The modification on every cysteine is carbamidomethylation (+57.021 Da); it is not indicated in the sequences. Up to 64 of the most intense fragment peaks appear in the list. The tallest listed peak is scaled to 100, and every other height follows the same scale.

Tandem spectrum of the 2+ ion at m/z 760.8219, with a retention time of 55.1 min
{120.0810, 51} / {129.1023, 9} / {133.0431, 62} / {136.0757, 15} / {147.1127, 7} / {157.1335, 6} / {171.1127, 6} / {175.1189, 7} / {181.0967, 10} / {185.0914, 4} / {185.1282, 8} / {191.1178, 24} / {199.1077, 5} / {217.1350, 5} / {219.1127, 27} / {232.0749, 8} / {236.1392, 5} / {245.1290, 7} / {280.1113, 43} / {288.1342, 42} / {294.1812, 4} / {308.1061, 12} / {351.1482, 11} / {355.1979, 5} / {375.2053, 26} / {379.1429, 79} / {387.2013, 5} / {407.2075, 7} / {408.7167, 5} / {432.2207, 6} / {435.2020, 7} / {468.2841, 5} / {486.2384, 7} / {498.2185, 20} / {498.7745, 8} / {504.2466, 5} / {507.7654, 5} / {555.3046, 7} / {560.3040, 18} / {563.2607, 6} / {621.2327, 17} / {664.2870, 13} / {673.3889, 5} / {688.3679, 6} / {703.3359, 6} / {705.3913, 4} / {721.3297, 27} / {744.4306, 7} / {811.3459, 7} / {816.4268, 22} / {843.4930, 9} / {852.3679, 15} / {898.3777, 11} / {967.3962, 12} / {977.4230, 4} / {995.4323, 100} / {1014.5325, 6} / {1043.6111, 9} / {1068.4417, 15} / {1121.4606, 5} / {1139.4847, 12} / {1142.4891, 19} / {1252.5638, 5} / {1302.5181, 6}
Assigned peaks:
120.0810,F immonium
129.1023,y(1)-H2O+
133.0431,C(cam) immonium
147.1127,y(1)+
185.0914,int(PS)
191.1178,a(2)+
217.1350,int(FP-CO)
219.1127,b(2)+
232.0749,int(AC)
245.1290,int(FP)
280.1113,int(CF-CO)
308.1061,int(CF)
351.1482,a(3)+
375.2053,y(3)+
379.1429,b(3)+
486.2384,y(4)-H2O+
498.2185,y(8)++
504.2466,y(4)+
621.2327,int(PSFCE)
811.3459,y(6)+
898.3777,y(7)+
977.4230,y(8)-H2O+
995.4323,y(8)+
1142.4891,y(9)+
1302.5181,y(10)+
Candidate: FACFPSFCEPMK
ID confidence: firm, 99%
PTMs: only the fixed ones
Chemical formula: C69H97N15O18S3
Theoretical neutral mass: 1519.6298 Da
Explained intensity: 61%
Bond coverage: 8 of 11
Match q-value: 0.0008
Source protein: Uncharacterized protein (PSYICH_LOCUS8632, A0A9P0D1G1)
Specificity: one end was not made by the enzyme

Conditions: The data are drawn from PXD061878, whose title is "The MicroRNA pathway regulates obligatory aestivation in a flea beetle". Taxonomy: Psylliodes chrysocephalus. The enzyme used for digestion was trypsin. Instrument: Q Exactive, HCD.